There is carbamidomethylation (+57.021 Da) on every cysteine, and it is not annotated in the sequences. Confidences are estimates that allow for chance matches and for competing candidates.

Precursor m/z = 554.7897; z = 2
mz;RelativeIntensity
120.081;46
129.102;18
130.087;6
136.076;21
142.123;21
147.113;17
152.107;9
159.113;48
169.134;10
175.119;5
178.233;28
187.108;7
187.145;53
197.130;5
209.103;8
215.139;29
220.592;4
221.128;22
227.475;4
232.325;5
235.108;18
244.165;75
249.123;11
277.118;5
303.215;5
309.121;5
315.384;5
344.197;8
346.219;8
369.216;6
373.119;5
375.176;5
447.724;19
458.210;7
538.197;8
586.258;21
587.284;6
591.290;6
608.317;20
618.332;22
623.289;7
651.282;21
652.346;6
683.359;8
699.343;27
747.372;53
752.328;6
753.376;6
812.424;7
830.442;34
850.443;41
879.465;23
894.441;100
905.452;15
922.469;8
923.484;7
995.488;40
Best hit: LTFEM(ox)NIPK
Match probability: 99%
PTMs: oxidation on M5
Chemical formula: C50H81N11O15S
Theoretical neutral mass: 1107.5634 Da
Share of listed intensity explained: 56%
Measured neutral mass: 1107.565 Da
Stretches of unproven order: M5-N6
Identified fragments: 147.113 [y1 +K], 244.165 [y2 +P], 618.332 [y5 +M(ox)NI], 747.372 [y6 +E], 894.441 [y7 +F], 447.724 [y7²⁺], 995.488 [y8 +T], 215.139 [b2 +LT], 752.328 [b6], 129.102 [y1-H2O], 130.087 [y1-NH3], 830.442 [y7-CH4SO], 197.130 [b2-H2O], 344.197 [b3-H2O], 187.145 [a2], 221.128 [int(TF-CO)], 249.123 [int(TF)], 277.118 [int(FE)], 538.197 [int(FEM(ox)N)], 120.081 [imm F]

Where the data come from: Species listed for the study: Spodoptera frugiperda and Trichoplusia ni. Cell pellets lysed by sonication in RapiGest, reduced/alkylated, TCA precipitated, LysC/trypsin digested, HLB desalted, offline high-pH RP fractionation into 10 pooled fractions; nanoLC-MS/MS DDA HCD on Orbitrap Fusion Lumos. Recorded for this sample: strain: High Five; material: cells; extract: tryptic peptides, high pH reversed-phase prefractionated; method: MaxQuant Andromeda peak list, HCD FTMS. The digestion used trypsin. Fragment peaks have been charge-reduced to 1+ wherever their charge could be determined.